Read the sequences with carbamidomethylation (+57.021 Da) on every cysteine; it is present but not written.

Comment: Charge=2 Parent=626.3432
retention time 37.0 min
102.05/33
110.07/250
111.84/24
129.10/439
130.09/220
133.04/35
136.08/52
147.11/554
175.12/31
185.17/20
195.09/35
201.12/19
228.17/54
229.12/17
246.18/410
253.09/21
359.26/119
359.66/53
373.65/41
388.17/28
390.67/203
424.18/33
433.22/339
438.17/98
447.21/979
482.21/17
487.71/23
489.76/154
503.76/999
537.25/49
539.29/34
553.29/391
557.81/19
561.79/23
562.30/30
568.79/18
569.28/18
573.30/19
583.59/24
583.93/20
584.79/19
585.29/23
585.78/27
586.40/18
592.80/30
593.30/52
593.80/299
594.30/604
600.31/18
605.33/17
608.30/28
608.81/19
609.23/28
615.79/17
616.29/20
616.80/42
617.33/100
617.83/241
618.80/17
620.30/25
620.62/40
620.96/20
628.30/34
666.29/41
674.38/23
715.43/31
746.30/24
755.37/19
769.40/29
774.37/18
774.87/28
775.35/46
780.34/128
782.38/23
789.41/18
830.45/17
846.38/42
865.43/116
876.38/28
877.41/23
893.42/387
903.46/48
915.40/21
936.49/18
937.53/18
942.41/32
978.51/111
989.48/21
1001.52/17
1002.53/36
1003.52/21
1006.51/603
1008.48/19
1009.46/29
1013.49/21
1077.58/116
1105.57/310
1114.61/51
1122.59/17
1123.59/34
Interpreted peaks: 503.76 is b_9^2+ | 447.21 is b_8^2+ | 1006.51 is b_9 | 147.11 is y_1 | 129.10 is y_1-H2O | 246.18 is y_2 | 553.29 is b_10^2+ | 893.42 is b_8 | 1105.57 is b_10 | 110.07 is imm(H) | 617.83 is prec-NH3^2+ | 130.09 is y_1-NH3 | 390.67 is b_7^2+ | 780.34 is b_7 | 359.26 is y_3 | 1077.58 is a_10 | 865.43 is a_8 | 978.51 is a_9 | 228.17 is y_2-H2O | 1114.61 is y_10 | 537.25 is b_5 | 666.29 is b_6 | 195.09 is b_2 | 102.05 is imm(E) | 715.43 is y_6 | 989.48 is b_9-NH3 | 557.81 is y_10^2+ | 586.40 is y_5 | 830.45 is y_7
Putative IDs: {"HGARDENILVK": "99%"}
Modified residues: none | Molecular formula: C53H90N18O17 | Theoretical neutral mass: 1250.6731 Da | Intensity explained: 68% | Backbone bonds with an ion: 9 of 10 | Protein match: 6,7-dimethyl-8-ribityllumazine synthase (ribH, A0A139LV56) | Species: Bacteroides intestinalis
Probable co-eluting peptide: REYCHEVNDEELRK (3+), giving 674.38 is y_5 | 746.30 is b_5 | 789.41 is y_6 | 903.46 is y_7 | 1002.53 is y_8

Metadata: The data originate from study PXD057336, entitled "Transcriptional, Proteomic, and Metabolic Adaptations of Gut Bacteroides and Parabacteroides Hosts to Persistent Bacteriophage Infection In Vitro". The peptides come from proteins digested with trypsin. The measurements used Orbitrap Exploris 480 as the mass spectrometer and HCD for fragmentation.